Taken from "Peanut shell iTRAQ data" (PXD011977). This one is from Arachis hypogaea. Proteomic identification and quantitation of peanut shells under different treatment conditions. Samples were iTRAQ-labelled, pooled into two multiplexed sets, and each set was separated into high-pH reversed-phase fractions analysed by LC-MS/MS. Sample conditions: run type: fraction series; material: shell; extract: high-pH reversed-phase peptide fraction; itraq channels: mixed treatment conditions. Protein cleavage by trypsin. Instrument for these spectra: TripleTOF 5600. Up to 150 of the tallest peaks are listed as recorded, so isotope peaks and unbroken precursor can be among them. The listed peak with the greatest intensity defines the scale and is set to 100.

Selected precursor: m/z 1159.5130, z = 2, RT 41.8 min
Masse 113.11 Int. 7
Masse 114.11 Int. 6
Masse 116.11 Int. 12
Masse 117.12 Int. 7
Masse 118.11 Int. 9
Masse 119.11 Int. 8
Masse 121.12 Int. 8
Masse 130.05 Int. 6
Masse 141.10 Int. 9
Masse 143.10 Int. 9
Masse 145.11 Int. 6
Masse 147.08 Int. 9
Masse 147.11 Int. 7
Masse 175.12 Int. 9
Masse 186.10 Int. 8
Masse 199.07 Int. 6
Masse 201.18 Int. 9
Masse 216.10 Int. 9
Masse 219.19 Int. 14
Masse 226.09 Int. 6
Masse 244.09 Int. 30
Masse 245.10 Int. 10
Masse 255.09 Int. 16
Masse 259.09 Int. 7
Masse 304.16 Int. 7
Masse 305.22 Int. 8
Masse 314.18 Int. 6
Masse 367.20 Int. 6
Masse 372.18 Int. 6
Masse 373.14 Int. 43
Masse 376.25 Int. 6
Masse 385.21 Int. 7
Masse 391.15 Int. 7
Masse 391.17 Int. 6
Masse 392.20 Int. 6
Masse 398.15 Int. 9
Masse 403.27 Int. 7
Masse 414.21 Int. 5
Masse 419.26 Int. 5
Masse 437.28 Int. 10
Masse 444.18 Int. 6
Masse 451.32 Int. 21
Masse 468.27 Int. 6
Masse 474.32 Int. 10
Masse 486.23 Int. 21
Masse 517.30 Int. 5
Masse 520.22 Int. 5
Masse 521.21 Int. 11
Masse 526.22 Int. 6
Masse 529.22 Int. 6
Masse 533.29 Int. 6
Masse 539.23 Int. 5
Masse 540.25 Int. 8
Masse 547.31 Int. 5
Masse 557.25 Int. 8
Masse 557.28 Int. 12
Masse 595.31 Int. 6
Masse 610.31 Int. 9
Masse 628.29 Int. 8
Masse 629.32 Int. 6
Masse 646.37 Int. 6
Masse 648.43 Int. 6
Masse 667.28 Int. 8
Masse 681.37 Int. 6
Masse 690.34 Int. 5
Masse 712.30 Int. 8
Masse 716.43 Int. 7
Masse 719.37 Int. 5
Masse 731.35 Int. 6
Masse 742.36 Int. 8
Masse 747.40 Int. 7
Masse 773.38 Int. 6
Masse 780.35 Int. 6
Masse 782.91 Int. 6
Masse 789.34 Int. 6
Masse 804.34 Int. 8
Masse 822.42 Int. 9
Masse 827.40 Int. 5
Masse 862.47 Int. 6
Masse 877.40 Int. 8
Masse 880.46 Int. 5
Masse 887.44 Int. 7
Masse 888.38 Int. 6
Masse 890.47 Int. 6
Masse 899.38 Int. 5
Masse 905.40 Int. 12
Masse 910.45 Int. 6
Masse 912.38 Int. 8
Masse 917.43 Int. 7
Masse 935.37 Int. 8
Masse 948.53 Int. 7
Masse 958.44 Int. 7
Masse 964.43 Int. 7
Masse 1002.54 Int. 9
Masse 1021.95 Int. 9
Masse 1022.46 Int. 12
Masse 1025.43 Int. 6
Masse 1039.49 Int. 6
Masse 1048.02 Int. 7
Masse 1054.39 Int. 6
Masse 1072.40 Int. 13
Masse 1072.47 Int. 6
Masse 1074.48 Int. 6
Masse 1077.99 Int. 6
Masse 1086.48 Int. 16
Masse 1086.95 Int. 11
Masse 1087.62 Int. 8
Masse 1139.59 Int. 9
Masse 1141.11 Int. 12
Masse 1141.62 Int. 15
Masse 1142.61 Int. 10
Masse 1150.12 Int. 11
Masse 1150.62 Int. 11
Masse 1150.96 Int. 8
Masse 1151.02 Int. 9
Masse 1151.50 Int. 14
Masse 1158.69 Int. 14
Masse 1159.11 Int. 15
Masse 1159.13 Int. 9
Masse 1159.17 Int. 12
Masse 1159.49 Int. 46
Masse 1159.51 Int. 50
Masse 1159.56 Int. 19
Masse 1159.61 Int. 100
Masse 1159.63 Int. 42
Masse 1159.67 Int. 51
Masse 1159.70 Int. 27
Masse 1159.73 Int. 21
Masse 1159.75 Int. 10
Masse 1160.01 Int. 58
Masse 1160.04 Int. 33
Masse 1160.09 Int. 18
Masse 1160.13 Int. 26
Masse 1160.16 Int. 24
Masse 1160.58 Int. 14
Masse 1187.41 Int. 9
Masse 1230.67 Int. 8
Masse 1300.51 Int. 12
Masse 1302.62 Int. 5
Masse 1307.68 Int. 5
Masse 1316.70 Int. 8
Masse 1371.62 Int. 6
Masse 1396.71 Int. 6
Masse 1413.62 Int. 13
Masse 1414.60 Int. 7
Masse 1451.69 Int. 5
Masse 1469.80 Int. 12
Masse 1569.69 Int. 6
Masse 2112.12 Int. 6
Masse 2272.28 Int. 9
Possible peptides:
1. NEELAANYLLDHMHEFDEQ [0.99]
Modifications: none | Formula: C100H144N26O36S | Monoisotopic mass: 2316.9957 Da | Error: +6.8 ppm | Matched intensity: 25% | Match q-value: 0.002 | Neutral mass: 2317.011 Da | Residues the ladder does not order: N1-E2, N7-Y8, L10-D11, M13-F16
Peak labels: y1 (147.08), y3 (391.15), y7 (935.37), y8 (1072.40), y10 (1300.51), y11 (1413.62), b2 (244.09), b3 (373.14), b4 (486.23), b5 (557.25), b6 (628.29), b8 (905.40), b16^2 (964.43), b17^2 (1021.95), b18^2 (1086.48), y1-NH3 (130.05), y2-NH3 (259.09), y8-H2O (1054.39), b2-H2O (226.09), b8-NH3 (888.38), a2 (216.10), a8 (877.40), parent-NH3^2 (1151.02), parent^2 (1159.51), internal EEL (372.18), internal MHE (398.15), reporter (113.11), reporter (114.11), reporter (116.11), reporter (117.12), reporter (118.11), reporter (119.11), reporter (121.12), b2 13C (245.10), b17^2 13C (1022.46)